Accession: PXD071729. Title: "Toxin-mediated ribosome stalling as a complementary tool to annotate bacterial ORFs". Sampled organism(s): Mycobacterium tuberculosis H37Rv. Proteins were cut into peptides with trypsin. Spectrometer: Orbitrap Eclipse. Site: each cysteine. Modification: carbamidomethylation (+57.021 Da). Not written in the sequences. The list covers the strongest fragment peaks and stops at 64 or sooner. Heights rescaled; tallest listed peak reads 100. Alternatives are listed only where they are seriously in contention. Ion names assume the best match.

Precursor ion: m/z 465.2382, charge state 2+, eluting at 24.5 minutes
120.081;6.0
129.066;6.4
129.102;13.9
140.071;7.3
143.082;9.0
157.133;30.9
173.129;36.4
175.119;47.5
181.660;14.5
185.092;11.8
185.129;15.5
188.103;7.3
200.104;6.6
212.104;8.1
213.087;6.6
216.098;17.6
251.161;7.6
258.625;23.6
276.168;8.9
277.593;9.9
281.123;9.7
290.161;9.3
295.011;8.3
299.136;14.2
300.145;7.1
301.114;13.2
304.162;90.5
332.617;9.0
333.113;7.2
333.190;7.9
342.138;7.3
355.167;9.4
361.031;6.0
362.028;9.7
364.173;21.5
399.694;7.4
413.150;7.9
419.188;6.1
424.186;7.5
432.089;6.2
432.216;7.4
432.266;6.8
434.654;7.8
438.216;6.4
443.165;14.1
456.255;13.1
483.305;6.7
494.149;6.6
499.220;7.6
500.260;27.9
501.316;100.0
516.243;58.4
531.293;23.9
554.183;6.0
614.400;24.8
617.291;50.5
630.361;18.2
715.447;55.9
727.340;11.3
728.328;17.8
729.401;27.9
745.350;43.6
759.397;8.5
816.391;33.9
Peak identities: a2 157.133 | y1 175.119 | internal-PD-CO 185.092 | b2 185.129 | internal-AQ 200.104 | internal-PD 213.087 | y4++ 258.625 | y5-H2O++ 300.145 | y2 304.162 | y6-H2O++ 364.173 | y7-H2O++ 399.694 | y3 419.188 | y4-NH3 499.220 | y4 516.243 | y5 617.291 | y6-H2O 727.340 | y6-NH3 728.328 | y6 745.350 | y7 816.391
Interpretation: LAQTPDER (confidence 0.99)
Intensity explained: 43%
Source protein: Peptidase M20 domain-containing protein 2 (amiB1, L7N690)
Location: 374-381
Organism: Mycobacterium tuberculosis